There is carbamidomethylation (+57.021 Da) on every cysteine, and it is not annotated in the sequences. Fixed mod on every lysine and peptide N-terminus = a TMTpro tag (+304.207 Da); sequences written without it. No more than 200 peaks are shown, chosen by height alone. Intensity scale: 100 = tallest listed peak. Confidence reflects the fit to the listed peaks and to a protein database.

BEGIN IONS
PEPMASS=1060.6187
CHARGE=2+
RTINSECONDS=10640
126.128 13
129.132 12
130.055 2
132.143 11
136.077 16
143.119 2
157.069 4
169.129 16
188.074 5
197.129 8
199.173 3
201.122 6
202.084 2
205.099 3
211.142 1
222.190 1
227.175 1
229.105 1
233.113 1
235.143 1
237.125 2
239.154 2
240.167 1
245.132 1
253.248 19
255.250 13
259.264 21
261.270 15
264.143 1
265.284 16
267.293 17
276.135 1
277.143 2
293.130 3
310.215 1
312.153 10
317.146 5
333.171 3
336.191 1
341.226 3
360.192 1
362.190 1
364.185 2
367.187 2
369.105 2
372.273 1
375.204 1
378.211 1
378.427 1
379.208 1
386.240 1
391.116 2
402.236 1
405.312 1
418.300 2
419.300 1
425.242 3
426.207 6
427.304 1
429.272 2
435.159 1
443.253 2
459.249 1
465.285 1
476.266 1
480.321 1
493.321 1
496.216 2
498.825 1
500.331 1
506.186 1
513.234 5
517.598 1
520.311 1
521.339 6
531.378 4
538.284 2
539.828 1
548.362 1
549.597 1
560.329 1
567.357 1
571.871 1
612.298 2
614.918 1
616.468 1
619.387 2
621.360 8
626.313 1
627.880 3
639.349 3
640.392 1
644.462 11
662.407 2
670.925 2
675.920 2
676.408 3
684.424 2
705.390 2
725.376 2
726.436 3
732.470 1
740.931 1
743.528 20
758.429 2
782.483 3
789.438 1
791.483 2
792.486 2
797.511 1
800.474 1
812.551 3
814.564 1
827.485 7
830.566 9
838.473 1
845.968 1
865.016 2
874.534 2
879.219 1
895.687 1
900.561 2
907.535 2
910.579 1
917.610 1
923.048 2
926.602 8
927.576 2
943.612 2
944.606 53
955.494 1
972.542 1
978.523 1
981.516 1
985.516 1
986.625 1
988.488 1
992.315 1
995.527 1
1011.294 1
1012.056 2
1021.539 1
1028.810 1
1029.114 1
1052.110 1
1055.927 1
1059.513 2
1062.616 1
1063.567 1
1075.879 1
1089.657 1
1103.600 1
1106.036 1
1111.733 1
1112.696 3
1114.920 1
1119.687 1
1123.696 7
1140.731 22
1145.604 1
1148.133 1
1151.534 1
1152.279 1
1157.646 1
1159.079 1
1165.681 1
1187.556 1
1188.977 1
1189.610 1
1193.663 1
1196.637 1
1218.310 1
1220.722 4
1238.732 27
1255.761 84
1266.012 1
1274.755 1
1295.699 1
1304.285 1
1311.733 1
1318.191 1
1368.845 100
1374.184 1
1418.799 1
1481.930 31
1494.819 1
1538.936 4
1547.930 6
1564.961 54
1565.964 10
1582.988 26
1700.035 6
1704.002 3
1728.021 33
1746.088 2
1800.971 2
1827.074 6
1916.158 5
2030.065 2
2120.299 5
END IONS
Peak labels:
* 205.099 = y1
* 276.135 = y2
* 375.204 = y3
* 418.300 = b1
* 531.378 = b2
* 644.462 = b3
* 743.528 = b4
* 830.566 = b5
* 944.606 = b6
* 1140.731 = b8
* 1255.761 = b9
* 1368.845 = b10
* 1481.930 = b11
* 1582.988 = b12
* 1916.158 = b15
* 812.551 = b5-18
* 926.602 = b6-18
* 927.576 = b6-17
* 1123.696 = b8-17
* 1238.732 = b9-17
* 1564.961 = b12-18
* 1728.021 = b13-18
* 1827.074 = b14-18
* 616.468 = a3
* 1052.110 = precursor-17^2+
* 197.129 = internal-PV
* 202.084 = internal-SN
* 227.175 = internal-LI
* 364.185 = internal-TYV
* 425.242 = internal-PVDI
* 443.253 = internal-DILT
* 136.077 = imm(Y)
* 126.128 = tag reporter
* 129.132 = tag reporter
* 132.143 = tag reporter
* 419.300 = b1 isotope
* 1565.964 = b12-18 isotope
ID: LLIVSNPVDILTYVAW - medium, 70%; or ILIVSNPVDILTYVAW - very low, 25%
Precursor neutral mass: 2119.223 Da

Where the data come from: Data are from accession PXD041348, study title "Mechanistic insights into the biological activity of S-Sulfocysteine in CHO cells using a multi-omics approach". Species of origin: Cricetulus griseus. Cleavage enzyme: trypsin. Run on timsTOF Pro.